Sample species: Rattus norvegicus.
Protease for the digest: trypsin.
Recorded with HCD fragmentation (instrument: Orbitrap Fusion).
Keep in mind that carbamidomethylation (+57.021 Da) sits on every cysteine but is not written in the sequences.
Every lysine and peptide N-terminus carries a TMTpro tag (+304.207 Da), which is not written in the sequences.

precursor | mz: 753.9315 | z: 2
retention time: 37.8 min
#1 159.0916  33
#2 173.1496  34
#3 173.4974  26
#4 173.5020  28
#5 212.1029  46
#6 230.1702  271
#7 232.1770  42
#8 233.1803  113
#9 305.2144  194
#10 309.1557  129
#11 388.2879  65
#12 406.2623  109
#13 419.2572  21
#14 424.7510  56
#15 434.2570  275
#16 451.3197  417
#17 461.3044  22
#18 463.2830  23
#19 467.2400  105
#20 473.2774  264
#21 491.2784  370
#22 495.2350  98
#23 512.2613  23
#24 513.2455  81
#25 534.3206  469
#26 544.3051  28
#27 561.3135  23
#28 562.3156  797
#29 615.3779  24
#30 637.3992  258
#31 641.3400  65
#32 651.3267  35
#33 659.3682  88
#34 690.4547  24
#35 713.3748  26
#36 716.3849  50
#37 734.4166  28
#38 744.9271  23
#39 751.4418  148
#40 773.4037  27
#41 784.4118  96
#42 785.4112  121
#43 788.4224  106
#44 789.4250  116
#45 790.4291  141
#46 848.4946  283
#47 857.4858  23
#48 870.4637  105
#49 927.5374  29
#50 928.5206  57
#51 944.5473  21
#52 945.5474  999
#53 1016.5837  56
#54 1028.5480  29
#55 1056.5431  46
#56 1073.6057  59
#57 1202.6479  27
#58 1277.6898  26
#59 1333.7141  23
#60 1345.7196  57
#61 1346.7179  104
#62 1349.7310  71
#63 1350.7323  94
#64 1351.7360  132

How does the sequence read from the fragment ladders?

The neutral mass calculated from the precursor m/z 753.9315 and charge 2+ is 1505.848 Da.

y series, reading in from the C-terminus, initial value water plus a proton (19.018):
y1 451.3197: +432.3019 = K(+304.21)
y2 637.3992: +186.0795 = W
y3 751.4418: +114.0426 = N
y4 848.4946: +97.0528 = P
y5 945.5474: +97.0528 = P
y6 1016.5837: +71.0363 = A
y7 1073.6057: +57.0220 = G
From the final y ion to the whole peptide (MH+): 433.25 = E with the terminal +304.21

b series, read from the N-terminus, beginning at a proton (1.007):
b1 434.2570: +433.2497 = E with the terminal +304.21
b2 491.2784: +57.0214 = G
b3 562.3156: +71.0372 = A
b4 659.3682: +97.0526 = P
b6 870.4637: +211.0955 = a gap that fits N + P (order open)
b7 1056.5431: +186.0794 = W
Gap from the last b ion to MH+ - H2O: 432.30 = K(+304.21)

The matched peptide is EGAPPNWK, calculated mass 1505.849 Da.

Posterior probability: 99%
Interpreted peaks: imm. W = 159.09, PN internal = 212.10, intact tag = 305.21, PPN internal = 309.16, a1 = 406.26, y4^2 = 424.75, b1 = 434.26, y1 = 451.32, a2 = 463.28, y5^2 = 473.28, b2 = 491.28, PPNW internal = 495.24, a3 = 534.32, b3-18 = 544.31, b3 = 562.32, y2 = 637.40, b4 = 659.37, y3-17 = 734.42, precursor-18^2 = 744.93, y3 = 751.44, y4 = 848.49, b6 = 870.46, y5-17 = 928.52, y5 = 945.55, y6 = 1016.58, a7 = 1028.55, b7 = 1056.54, y7 = 1073.61